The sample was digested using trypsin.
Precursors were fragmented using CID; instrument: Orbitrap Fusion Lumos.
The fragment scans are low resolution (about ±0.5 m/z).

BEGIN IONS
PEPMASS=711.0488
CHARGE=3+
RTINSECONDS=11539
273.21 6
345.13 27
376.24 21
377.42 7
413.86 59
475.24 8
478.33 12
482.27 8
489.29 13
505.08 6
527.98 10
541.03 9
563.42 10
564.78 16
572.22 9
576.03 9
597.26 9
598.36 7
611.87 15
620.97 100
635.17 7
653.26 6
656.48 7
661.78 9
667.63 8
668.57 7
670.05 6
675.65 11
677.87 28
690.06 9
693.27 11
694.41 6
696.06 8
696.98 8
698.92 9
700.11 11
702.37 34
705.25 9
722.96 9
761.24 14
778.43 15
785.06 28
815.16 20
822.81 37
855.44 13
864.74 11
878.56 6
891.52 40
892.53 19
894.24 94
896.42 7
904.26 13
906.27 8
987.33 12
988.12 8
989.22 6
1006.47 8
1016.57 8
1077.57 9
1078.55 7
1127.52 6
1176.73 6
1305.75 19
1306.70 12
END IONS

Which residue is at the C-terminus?
Arginine, i.e. R.

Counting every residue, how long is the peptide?
Peptide length = 16 residues.

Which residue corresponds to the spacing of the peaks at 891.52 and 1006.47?
The distance between the peaks is 114.95, which fits the residue mass of aspartate (D), 115.03.

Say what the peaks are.
345.13 b1, 413.86 b5++, 478.33 b6++, 527.98 b7++, 563.42 b8++, 611.87 b9-H2O++, 620.97 b9++, 653.26 y11++, 705.25 precursor-H2O+++, 778.43 y6, 815.16 b12++, 855.44 b13-H2O++, 864.74 b13++, 891.52 y7, 892.53 y7 isotope, 894.24 y15++, 1006.47 y8, 1077.57 y9, 1078.55 y9 isotope, 1176.73 y10, 1305.75 y11, 1306.70 y11 isotope

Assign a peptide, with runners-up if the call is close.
{"[TMT6plex]-DLRPDEVADLFQVTQR": "secure"}

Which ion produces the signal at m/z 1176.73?
The signal at m/z 1176.73 corresponds to y10, namely the last 10 residues (VADLFQVTQR), charge 1+.